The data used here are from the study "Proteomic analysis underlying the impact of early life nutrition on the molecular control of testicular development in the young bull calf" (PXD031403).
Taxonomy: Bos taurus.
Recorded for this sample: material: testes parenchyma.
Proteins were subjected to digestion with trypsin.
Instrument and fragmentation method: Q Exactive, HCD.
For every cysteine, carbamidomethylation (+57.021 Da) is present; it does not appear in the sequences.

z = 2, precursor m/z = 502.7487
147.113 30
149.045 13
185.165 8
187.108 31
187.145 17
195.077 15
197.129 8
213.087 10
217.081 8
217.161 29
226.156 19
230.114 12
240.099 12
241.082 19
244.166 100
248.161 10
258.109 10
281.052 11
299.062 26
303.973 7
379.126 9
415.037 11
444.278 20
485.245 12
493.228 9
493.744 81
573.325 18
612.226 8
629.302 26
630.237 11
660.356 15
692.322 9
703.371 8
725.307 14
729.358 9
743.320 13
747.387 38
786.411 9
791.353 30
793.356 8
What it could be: {"QESSESLPK": "99%"}
Modified residues: none | Calculated monoisotopic mass: 1003.4822 Da | Precursor mass error: +0.6 ppm | Cleavages seen: 6 of 8 | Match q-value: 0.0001 | Source protein: Activating transcription factor 7 interacting protein (ATF7IP, A0A3Q1M7L9) | Position in protein: 455-463 | Taxon: Bos taurus | Measured neutral mass: 1003.483 Da
Matched peaks:
m/z 244.166: y2
m/z 493.744: prec-18^2
m/z 747.387: y7
m/z 147.113: y1
m/z 444.278: y4
m/z 226.156: y2-18
m/z 241.082: b2-17
m/z 573.325: y5
m/z 660.356: y6
m/z 743.320: b7-18
m/z 230.114: a2
m/z 240.099: b2-18
m/z 630.237: b6-18
m/z 258.109: b2
m/z 217.081: internal ES